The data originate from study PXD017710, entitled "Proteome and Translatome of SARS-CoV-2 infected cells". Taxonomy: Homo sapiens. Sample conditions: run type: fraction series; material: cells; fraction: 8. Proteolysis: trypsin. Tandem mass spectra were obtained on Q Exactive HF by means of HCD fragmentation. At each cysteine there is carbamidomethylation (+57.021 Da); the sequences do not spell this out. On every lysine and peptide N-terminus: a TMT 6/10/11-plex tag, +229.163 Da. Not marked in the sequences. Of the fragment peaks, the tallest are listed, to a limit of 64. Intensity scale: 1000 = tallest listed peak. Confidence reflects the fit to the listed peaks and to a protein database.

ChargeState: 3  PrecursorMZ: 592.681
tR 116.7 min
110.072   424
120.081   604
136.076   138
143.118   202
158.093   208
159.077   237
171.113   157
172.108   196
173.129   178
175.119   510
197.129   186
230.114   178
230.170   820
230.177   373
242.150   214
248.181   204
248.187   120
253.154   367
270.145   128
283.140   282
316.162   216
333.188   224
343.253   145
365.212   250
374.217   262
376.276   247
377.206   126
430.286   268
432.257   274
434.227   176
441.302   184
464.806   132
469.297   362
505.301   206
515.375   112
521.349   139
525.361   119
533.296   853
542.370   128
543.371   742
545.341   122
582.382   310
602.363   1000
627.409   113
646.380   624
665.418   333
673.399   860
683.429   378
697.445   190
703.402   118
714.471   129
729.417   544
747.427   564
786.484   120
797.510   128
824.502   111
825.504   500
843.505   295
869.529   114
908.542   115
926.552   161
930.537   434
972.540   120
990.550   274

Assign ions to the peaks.
175.12,y_1
333.19,y_3
432.26,y_4
545.34,y_5
602.36,y_6
673.40,y_7
786.48,y_8
843.51,y_9
930.54,y_10
377.21,b_1
434.23,b_2
533.30,b_3
646.38,b_4
747.43,b_5
990.55,b_8
158.09,y_1-NH3
316.16,y_3-NH3
469.30,b_3-CH4SO
582.38,b_4-CH4SO
683.43,b_5-CH4SO
729.42,b_5-H2O
869.53,b_7-CH4SO
926.55,b_8-CH4SO
972.54,b_8-H2O
505.30,a_3
143.12,GL-CO internal
159.08,SA internal
171.11,GL internal
242.15,GLA internal
230.17,cleaved tag

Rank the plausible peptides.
{"M(+15.99)GVITVSGLAGLVSAR": "99%"}

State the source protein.
MICOS complex subunit MIC27 (APOOL, Q6UXV4), residues 115 to 130.

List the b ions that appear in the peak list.
b1, b2, b3, b4, b5 and b8.